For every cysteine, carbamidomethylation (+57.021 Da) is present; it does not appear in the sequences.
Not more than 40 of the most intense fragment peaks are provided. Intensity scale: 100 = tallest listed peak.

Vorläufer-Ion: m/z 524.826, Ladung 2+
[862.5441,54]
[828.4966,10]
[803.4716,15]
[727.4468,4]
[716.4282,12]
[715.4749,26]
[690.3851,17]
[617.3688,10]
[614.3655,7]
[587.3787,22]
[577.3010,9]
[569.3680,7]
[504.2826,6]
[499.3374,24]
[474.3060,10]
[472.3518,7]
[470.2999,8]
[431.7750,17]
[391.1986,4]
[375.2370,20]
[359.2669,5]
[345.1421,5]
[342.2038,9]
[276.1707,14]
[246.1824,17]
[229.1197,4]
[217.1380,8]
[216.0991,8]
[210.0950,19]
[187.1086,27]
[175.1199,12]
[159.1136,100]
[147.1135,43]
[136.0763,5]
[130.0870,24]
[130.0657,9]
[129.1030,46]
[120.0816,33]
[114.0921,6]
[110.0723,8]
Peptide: SVFKDLIVK (very high, 99%)
Calculated mass: 1047.6328 Da
Explained intensity: 74%
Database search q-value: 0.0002
Protein match: Congested-like trachea protein (colt, Q9VQG4)
Taxon: Drosophila melanogaster
Residues whose order the peaks leave open: S1-V2
Interpreted peaks:
147.11: y1
246.18: y2
359.27: y3
472.35: y4
587.38: y5
715.47: y6
862.54: y7
431.78: y7²⁺
187.11: b2
577.30: b5
690.39: b6
803.47: b7
129.10: y1-H2O
130.09: y1-NH3
569.37: y5-H2O
159.11: a2
229.12: DL internal
276.17: FK internal
342.20: DLI internal
391.20: FKD internal
470.30: KDLI internal
504.28: FKDL internal
120.08: immonium F
Likely also present: INGMDTLTIDPVRK, 3+, precursor 524.95. Ions: y4 499.34, y5 614.37, y6 727.45, y7 828.50

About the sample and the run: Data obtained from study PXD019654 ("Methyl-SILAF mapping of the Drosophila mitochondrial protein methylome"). In terms of species, the sample is from Drosophila melanogaster. The proteins were cleaved with trypsin. Fragmentation was carried out by HCD.